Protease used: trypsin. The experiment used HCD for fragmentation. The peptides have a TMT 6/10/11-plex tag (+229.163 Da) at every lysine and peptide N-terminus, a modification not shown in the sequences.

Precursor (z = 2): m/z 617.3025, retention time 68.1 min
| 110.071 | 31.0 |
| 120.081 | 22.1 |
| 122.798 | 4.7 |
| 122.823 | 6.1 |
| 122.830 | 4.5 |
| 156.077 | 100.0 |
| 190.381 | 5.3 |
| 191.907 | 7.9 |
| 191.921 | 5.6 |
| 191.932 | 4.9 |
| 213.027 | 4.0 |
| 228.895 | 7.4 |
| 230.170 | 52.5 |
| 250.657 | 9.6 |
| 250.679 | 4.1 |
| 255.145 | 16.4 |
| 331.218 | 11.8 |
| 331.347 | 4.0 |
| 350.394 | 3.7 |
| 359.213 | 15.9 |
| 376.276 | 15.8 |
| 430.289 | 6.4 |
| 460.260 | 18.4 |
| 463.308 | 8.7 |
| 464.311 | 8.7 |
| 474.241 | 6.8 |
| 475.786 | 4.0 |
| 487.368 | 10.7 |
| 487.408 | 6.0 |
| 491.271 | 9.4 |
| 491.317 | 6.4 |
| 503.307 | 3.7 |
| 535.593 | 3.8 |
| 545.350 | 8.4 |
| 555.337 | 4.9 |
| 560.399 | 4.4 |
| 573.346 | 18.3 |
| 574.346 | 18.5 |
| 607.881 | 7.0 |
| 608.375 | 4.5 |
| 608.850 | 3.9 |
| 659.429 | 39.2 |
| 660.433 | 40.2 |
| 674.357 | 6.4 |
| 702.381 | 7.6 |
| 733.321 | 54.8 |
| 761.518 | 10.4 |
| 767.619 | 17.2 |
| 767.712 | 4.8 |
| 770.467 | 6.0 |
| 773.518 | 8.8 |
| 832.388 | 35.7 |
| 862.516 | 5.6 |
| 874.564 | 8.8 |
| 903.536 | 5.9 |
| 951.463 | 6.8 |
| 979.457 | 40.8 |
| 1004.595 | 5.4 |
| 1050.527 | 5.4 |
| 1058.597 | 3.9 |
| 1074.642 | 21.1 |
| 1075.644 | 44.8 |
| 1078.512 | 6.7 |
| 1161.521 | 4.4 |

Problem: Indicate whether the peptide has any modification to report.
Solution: No.

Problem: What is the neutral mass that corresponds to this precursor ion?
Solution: The expression (m/z − 1.00728) × 2 evaluates to 1232.590 Da.

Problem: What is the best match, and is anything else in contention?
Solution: EDGSDVFVH
P(correct): 98%
Competing matches: -

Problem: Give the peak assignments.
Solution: 156.08 (y1), 255.15 (y2), 359.21 (b1), 474.24 (b2), 733.32 (b5), 832.39 (b6), 979.46 (b7), 331.22 (a1), 951.46 (a7), 110.07 (Imm-H), 120.08 (Imm-F), 230.17 (tag ion)

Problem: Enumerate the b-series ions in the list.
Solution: b1, b2, b5, b6 and b7.

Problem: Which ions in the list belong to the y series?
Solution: y1 and y2.

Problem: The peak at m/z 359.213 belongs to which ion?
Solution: m/z 359.213 corresponds to b1, i.e. the first residue (E), charge 1+.